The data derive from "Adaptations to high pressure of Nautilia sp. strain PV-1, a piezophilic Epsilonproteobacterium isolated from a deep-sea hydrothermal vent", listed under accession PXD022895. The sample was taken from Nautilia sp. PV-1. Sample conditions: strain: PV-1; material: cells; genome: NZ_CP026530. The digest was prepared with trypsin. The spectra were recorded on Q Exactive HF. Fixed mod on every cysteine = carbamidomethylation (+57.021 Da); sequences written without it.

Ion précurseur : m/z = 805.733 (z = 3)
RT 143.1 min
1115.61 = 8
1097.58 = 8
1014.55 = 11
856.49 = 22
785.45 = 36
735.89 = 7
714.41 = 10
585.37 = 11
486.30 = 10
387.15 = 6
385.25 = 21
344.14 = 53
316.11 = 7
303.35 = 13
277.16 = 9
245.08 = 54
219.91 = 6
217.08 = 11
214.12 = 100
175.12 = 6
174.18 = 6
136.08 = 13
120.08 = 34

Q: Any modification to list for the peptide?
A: No, there is none to report.

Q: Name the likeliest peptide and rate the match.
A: {"DEVYIADEAFFTGTAAEVTPIR": "90%"}

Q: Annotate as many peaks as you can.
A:
| m/z | ion |
|---|---|
| 245.08 | b2 |
| 344.14 | b3 |
| 785.45 | y7 |
| 120.08 | immonium F |
| 856.49 | y8 |
| 385.25 | y3 |
| 136.08 | immonium Y |
| 585.37 | y5 |
| 217.08 | a2 |
| 1014.55 | y10 |
| 714.41 | y6 |
| 486.30 | y4 |
| 277.16 | YI internal |
| 1097.58 | y11-H2O |
| 316.11 | ADE internal |
| 175.12 | y1 |
| 387.15 | ADEA internal |